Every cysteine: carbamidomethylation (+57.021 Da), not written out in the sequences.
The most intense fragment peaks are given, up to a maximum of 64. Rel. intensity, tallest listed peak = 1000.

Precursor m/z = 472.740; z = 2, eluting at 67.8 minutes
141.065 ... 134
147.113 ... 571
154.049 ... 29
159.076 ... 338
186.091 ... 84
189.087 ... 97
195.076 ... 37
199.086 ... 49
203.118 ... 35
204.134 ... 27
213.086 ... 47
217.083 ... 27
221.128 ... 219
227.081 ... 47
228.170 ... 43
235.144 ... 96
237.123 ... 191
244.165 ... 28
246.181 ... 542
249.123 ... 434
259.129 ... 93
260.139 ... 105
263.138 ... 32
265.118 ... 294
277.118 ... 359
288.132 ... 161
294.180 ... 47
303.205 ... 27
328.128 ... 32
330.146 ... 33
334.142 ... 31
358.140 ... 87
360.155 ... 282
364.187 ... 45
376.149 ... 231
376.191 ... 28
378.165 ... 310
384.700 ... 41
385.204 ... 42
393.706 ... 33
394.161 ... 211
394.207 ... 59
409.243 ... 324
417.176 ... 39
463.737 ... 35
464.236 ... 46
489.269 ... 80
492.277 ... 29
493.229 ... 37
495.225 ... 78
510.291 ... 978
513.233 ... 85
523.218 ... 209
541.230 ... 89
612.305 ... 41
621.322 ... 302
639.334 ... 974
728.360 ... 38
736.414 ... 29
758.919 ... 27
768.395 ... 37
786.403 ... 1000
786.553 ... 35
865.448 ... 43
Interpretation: GTFETYVK 99%
Mods: none; Source protein: Lon protease (lon, Q6MH16); Location: 134-141; Species: Bdellovibrio bacteriovorus; Precursor neutral mass: 943.465 Da
Ions assigned: b2-H2O+ = 141.065, y1+ = 147.113, b2+ = 159.076, TF-CO internal = 221.128, y2-H2O+ = 228.170, YV-CO internal = 235.144, TY-CO internal = 237.123, y2+ = 246.181, TF internal = 249.123, YV internal = 263.138, TY internal = 265.118, FE internal = 277.118, b3-H2O+ = 288.132, TFE-H2O internal = 360.155, TYV internal = 364.187, ETY-H2O internal = 376.149, TFE internal = 378.165, y6-H2O++ = 384.700, y6++ = 393.706, ETY internal = 394.161, y3+ = 409.243, b4-H2O+ = 417.176, precursor-H2O++ = 463.737, y4-H2O+ = 492.277, ETYV internal = 493.229, y4+ = 510.291, FETY internal = 541.230, y5-H2O+ = 621.322, y5+ = 639.334, y6-H2O+ = 768.395, y6+ = 786.403

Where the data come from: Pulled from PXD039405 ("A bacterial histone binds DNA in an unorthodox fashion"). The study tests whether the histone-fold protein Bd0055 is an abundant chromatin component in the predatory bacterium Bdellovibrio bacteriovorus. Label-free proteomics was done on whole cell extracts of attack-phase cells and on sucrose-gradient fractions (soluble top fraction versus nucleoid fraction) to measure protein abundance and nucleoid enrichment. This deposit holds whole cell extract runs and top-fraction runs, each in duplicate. Sample conditions: organism: Bdellovibrio bacteriovorus; material: cells; extract: whole cell extract; method: Q Exactive, HCD, 120 min gradient. Protease used: trypsin. MS2 fragmentation method: HCD.